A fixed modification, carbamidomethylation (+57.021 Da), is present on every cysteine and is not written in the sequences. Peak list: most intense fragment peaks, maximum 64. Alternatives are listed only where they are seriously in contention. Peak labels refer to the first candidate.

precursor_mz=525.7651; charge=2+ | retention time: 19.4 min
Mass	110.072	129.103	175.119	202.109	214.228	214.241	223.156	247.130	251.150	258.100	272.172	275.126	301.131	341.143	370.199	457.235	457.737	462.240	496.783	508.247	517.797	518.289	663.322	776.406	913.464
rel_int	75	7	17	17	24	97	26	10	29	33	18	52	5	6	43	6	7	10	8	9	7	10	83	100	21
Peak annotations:
* 110.072 = immonium H
* 175.119 = y1
* 223.156 = HL-CO internal
* 247.130 = a2
* 251.150 = HL internal
* 275.126 = b2
* 301.131 = HY internal
* 370.199 = b3-H2O
* 457.235 = y7++
* 508.247 = y4-H2O
* 663.322 = y5
* 776.406 = y6
* 913.464 = y7
Leading candidate: HHLHYTSR
P(correct): 0.99
Chemical formula: C46H67N17O12; Theoretical neutral mass: 1049.5155 Da; Mass error: +0.1 ppm; Matched intensity: 66%; Bonds covered: 4 of 7; Protein match: Unconventional myosin-Ig (MYO1G, B0I1T2); Species: Homo sapiens; Neutral mass: 1049.516 Da; Residues whose order the peaks leave open: H4-S7

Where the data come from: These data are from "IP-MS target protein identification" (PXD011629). Conditions of this sample: material: SDS-PAGE gel band of immunoprecipitate; treatment: immunoprecipitation with monoclonal antibody; extract: antibody pull-down, in-gel digest. Proteins were proteolysed with trypsin. Fragmentation type: HCD.